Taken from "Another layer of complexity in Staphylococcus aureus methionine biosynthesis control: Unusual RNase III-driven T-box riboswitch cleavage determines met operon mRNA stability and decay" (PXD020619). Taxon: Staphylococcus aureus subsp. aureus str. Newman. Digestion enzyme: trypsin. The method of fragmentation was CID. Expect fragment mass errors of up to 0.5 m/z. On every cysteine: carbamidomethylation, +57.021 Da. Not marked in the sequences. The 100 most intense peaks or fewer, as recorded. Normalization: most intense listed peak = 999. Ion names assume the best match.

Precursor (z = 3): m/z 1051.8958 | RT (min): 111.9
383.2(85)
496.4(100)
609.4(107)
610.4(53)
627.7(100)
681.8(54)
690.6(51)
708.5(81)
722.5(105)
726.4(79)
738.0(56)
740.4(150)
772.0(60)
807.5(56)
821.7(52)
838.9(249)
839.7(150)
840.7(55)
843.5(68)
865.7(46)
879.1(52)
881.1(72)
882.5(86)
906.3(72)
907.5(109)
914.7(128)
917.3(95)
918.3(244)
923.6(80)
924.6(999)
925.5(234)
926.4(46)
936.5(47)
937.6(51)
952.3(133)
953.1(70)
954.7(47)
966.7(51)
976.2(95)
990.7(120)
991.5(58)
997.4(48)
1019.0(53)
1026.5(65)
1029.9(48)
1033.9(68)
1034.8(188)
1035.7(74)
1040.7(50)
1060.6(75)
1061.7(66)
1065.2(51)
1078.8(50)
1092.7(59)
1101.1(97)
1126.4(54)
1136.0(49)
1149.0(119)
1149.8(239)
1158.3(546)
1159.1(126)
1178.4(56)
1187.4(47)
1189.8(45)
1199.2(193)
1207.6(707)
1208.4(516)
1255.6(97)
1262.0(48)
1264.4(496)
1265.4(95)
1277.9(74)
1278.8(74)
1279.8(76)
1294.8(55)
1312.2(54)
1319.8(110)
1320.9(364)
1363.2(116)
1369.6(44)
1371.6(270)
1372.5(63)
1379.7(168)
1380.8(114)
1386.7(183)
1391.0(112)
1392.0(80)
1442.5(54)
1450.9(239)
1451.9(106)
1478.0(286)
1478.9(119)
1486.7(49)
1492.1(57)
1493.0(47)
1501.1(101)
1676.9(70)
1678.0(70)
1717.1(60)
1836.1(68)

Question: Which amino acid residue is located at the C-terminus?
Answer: K (lysine).

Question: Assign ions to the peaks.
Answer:
mz,ion
383.2,y3
924.6,y8
1060.6,y9
1278.8,y11
1379.7,y12
1676.9,y15
882.5,y16++
918.3,y17++
1101.1,y20++
1158.3,y21++
1264.4,y23++
1320.9,y24++
1371.6,y25++
914.7,y25+++
952.3,y26+++
990.7,y27+++
627.7,b6
740.4,b7
1319.8,b12
1391.0,b13
1478.0,b14
1386.7,b26++
1450.9,b27++
907.5,y8-NH3
1034.8,y19-H2O++
496.4,b5-H2O
609.4,b6-H2O
722.5,b7-H2O
838.9,b16++ or y15++
1207.6,y10 or y22++
610.4,b6-H2O 13C
925.5,y8 13C
1380.8,y12 13C
1392.0,b13 13C
1678.0,y15 13C

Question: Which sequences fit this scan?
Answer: ALDLTLLVNDK(+8)DASPTVTAFK(+8)PNTNDEVK(+8)
Reliability: 99%

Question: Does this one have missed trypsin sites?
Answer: No missed sites.